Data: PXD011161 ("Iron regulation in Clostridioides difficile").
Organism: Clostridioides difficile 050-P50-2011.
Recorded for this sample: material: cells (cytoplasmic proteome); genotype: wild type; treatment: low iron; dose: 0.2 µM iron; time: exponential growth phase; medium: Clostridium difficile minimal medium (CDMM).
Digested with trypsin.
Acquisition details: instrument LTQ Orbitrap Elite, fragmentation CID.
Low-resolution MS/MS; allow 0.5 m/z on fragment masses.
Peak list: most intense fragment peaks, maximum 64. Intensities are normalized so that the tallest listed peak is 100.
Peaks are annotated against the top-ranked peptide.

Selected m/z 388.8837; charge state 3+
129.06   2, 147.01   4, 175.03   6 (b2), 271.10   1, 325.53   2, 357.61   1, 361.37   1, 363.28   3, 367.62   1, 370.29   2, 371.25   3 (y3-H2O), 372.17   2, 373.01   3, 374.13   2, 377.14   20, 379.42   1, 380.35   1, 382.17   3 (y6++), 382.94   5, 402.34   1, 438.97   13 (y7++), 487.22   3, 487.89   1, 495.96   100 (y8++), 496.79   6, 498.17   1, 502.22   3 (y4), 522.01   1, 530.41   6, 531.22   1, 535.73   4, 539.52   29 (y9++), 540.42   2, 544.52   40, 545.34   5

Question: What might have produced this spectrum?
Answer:
#1 SSNLNFINKK (99%)